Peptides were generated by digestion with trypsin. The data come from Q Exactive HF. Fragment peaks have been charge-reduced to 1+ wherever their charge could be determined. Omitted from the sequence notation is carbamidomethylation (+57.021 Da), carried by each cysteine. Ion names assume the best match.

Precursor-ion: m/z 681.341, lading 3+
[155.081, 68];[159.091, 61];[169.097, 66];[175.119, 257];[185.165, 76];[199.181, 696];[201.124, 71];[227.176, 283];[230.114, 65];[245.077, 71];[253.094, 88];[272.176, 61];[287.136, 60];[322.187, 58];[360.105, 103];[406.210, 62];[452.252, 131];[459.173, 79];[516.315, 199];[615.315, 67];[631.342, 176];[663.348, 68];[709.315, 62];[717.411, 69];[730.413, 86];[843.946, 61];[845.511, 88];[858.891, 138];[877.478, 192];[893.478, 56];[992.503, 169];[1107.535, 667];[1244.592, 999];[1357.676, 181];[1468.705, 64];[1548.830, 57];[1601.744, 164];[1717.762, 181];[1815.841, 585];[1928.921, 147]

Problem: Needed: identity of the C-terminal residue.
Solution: That is arginine (R).

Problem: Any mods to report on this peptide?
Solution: None.

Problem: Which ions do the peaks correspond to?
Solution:
y1 175.119
a2 199.181
b2 227.176
internal DE 245.077
internal HD 253.094
internal DDE 360.105
internal VDDE 459.173
y4 516.315
y5 631.342
y6 730.413
y14^2+ 858.891
y7 877.478
y8 992.503
y9 1107.535
y10 1244.592
y11 1357.676
y12-H2O 1468.705
y13 1601.744
y15 1815.841
y16 1928.921

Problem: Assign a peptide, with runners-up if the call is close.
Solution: LLVDDELHDDFVDEIVR
Match confidence: 0.99
Next best: -